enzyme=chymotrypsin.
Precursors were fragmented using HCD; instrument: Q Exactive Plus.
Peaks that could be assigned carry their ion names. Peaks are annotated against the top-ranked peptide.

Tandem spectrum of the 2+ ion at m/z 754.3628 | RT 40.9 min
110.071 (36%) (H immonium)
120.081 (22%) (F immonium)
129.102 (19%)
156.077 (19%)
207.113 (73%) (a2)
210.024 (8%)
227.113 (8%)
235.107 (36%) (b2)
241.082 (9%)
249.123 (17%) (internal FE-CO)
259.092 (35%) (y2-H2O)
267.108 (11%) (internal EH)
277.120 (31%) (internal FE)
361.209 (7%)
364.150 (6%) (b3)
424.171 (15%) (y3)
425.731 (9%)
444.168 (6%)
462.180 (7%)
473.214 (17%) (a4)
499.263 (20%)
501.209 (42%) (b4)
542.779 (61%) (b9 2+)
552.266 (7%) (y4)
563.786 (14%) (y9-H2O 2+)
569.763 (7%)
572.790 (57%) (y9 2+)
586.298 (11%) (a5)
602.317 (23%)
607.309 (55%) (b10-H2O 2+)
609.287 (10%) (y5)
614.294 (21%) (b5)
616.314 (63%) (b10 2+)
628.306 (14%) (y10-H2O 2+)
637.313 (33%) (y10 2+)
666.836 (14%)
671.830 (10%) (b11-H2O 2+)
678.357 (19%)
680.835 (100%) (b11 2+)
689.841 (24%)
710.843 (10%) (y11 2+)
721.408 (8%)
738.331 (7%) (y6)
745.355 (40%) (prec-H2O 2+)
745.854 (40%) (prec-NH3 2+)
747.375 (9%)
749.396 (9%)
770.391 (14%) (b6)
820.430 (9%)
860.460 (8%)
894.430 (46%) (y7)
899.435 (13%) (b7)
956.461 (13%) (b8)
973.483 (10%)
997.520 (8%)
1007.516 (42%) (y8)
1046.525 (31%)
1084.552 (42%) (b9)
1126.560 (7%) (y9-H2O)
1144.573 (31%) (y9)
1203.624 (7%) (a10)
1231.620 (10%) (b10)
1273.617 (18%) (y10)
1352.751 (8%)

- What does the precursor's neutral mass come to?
  1506.711 Da = 2 × (m/z − 1.00728).

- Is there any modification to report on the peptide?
  The answer is no.

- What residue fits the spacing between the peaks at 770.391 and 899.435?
  A residue mass of 129.043, that of glutamate (E), matches the observed gap of 129.044.

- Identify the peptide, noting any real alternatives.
  SFEHIREGKFEE (prob. 99%)
Probable co-eluting peptide: TGTSDPEAAPARTSF (2+, m/z 754.36): b5 462.180, y6 678.357, y7 749.396, y8 820.430, y10 1046.525